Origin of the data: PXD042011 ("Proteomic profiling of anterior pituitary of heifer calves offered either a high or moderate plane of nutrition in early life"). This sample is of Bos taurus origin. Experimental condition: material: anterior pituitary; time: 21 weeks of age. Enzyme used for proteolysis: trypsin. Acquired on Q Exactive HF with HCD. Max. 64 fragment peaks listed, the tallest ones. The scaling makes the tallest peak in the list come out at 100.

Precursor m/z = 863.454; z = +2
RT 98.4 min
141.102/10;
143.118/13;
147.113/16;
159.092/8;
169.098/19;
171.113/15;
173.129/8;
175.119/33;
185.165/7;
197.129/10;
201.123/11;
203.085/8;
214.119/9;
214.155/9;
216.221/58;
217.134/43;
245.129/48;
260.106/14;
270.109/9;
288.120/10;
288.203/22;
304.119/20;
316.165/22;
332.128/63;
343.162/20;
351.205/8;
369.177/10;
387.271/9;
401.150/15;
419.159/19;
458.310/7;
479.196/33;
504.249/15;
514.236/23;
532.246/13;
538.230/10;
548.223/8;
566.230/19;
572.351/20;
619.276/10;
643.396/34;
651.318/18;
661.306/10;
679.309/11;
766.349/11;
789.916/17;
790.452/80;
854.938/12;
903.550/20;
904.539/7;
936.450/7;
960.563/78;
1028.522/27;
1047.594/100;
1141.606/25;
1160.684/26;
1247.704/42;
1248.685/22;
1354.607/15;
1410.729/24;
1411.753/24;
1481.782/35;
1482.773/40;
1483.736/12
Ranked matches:
1. FPAM[+31.9898]SLSGLFANAVLR: 0.90
Modified residues: dioxidation on M4
Monoisotopic mass: 1724.8920 Da
Order not shown by the fragments: none
Peaks accounted for: 141.10 (int(PA-CO)) | 143.12 (int(GL-CO)) | 169.10 (int(PA)) | 171.11 (int(GL)) | 173.13 (int(SL-CO)) | 175.12 (y1+) | 201.12 (int(SL)) | 217.13 (a2+) | 245.13 (b2+) | 288.20 (y2+) | 316.17 (b3+) | 332.13 (int(PAM[+31.9898])) | 387.27 (y3+) | 419.16 (int(PAM[+31.9898]S)) | 458.31 (y4+) | 479.20 (b4+) | 532.25 (int(PAM[+31.9898]SL)) | 538.23 (a5+) | 548.22 (b5-H2O+) | 566.23 (b5+) | 572.35 (y5+) | 619.28 (int(PAM[+31.9898]SLS)) | 643.40 (y6+) | 651.32 (a6+) | 661.31 (b6-H2O+) | 679.31 (b6+) | 766.35 (b7+) | 789.92 (y15++) | 790.45 (y7+) | 854.94 (parent-NH3++) | 903.55 (y8+) | 936.45 (b9+) | 960.56 (y9+) | 1047.59 (y10+) | 1160.68 (y11+) | 1247.70 (y12+) | 1410.73 (y13+) | 1481.78 (y14+) | 1482.77 (y14+ iso1)